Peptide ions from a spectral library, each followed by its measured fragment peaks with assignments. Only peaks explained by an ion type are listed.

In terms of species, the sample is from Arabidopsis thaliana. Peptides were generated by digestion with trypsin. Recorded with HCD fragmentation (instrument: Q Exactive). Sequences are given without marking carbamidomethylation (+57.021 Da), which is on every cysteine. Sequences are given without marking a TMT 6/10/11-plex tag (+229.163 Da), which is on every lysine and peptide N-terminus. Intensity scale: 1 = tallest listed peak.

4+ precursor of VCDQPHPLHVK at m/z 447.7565
110.0716  1.000 (imm H) | 133.0435  0.054 (imm C(cam)) | 207.1249  0.152 (PH-28 internal) | 230.1708  0.336 (intact tag) | 235.1193  0.235 (PH internal) | 301.2454  0.040 (a1) | 306.7064  0.293 (y3^2) | 329.2402  0.172 (b1) | 348.2035  0.095 (HPL internal) | 363.2478  0.045 (y4^2) |
376.2771  0.707 (y1) | 411.7746  0.192 (y5^2) | 475.2286  0.045 (b6-17^2) | 475.3459  0.446 (y2) | 480.3065  0.042 (y6^2) | 483.7373  0.173 (b6^2) | 489.2677  0.107 (b2) | 584.3450  0.032 (y8-17^2) | 588.8078  0.075 (b8^2) | 604.2972  0.421 (b3) |
612.4047  0.173 (y3) | 725.4894  0.047 (y4) | 732.3563  0.284 (b4) | 822.5421  0.136 (y5) | 966.4647  0.045 (b6)
Certainty: 90%